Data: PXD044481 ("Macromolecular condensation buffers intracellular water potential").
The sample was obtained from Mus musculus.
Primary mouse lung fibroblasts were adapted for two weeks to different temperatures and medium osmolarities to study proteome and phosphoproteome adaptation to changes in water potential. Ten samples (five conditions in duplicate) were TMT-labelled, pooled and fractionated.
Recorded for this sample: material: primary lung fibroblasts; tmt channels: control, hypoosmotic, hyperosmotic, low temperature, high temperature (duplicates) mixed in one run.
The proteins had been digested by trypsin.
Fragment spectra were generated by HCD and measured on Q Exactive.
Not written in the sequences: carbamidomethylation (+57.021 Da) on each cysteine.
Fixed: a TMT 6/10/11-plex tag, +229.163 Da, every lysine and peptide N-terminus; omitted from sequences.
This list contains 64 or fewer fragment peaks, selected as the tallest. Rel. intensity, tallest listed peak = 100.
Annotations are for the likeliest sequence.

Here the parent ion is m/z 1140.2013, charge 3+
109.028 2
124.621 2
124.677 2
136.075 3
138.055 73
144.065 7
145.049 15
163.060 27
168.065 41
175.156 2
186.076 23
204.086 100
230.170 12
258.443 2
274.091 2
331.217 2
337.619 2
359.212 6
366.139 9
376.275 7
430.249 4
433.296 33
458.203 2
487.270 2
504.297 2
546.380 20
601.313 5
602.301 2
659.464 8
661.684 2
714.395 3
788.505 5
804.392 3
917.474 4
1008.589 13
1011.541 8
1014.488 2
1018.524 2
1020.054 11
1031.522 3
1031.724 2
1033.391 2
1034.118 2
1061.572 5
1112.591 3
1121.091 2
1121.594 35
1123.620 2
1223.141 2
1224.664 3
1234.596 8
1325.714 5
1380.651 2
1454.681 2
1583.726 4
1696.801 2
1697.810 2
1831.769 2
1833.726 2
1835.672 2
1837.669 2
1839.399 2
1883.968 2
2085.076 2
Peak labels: 376.275 (y(1) +K) | 433.296 (y(2) +G) | 546.380 (y(3) +L) | 659.464 (y(4) +I) | 788.505 (y(5) +E) | 1008.589 (y(7) +GY) | 1123.620 (y(8) +D) | 1224.664 (y(9) +T) | 1325.714 (y(10) +T) | 359.212 (b(1) +E) | 430.249 (b(2) +A) | 487.270 (b(3) +G) | 601.313 (b(4) +N) | 714.395 (b(5) +I) | 1031.522 (b(8) +TTD) | 1380.651 (b(11) +GYE) | 1014.488 (b(8)-NH3) | 331.217 (a(1)) | 138.055 (HexNAc fragment) | 144.065 (HexNAc fragment) | 168.065 (HexNAc-2H2O) | 186.076 (HexNAc-H2O) | 204.086 (HexNAc) | 366.139 (HexHexNAc) | 1020.054 (Y0²⁺) | 1121.594 (Y1²⁺) | 1223.141 (Y2²⁺) | 136.075 (imm. Y) | 230.170 (whole tag)
Likeliest peptide: EAGNITTDGYEILGK with an N-glycan of about 1378 Da, composition not settled, taking the precursor as the M+1 isotope peak, probability 90%